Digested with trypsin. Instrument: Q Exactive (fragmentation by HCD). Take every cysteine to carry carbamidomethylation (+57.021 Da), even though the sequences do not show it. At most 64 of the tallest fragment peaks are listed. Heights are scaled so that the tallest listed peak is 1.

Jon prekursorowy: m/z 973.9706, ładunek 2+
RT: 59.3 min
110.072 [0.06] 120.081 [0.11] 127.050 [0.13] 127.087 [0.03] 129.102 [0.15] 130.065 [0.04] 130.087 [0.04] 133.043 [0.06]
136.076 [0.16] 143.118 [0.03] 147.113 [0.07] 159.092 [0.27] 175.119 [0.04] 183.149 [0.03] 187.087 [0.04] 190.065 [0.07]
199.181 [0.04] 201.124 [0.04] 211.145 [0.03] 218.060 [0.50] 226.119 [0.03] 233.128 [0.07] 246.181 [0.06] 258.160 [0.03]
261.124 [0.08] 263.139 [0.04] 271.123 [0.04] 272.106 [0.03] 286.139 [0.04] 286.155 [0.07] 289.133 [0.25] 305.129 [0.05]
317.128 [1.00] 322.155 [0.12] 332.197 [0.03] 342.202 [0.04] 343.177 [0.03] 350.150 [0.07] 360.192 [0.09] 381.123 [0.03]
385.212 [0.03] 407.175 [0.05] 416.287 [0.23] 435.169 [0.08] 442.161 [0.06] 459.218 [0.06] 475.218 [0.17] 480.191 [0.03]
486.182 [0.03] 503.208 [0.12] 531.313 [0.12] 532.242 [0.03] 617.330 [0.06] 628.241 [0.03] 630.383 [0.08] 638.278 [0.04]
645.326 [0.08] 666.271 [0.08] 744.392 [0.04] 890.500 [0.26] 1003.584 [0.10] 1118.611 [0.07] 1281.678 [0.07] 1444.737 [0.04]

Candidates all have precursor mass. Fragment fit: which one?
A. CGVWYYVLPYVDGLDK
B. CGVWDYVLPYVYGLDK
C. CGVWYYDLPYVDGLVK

Answer: C

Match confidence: firm, 99%
Fragment matches: 147.113 -> y1 | 246.181 -> y2 | 416.287 -> y4 | 531.313 -> y5 | 630.383 -> y6 | 890.500 -> y8 | 1003.584 -> y9 | 1118.611 -> y10 | 1281.678 -> y11 | 1444.737 -> y12 | 218.060 -> b2 | 317.128 -> b3 | 503.208 -> b4 | 666.271 -> b5 | 129.102 -> y1-H2O | 130.087 -> y1-NH3 | 133.043 -> a1 | 190.065 -> a2 | 289.133 -> a3 | 638.278 -> a5 | 183.149 -> internal LP-CO | 211.145 -> internal LP | 233.128 -> internal PY-CO | 258.160 -> internal VW-CO | 261.124 -> internal PY | 263.139 -> internal YV | 286.139 -> internal DGL | 286.155 -> internal VW | 322.155 -> internal WY-CO | 343.177 -> internal GVW | 350.150 -> internal WY | 360.192 -> internal PYV | 385.212 -> internal VDGL | 442.161 -> internal YYD | 475.218 -> internal PYVD | 532.242 -> internal PYVDG | 628.241 -> internal WYYD | 645.326 -> internal PYVDGL | 136.076 -> imm Y | 159.092 -> imm W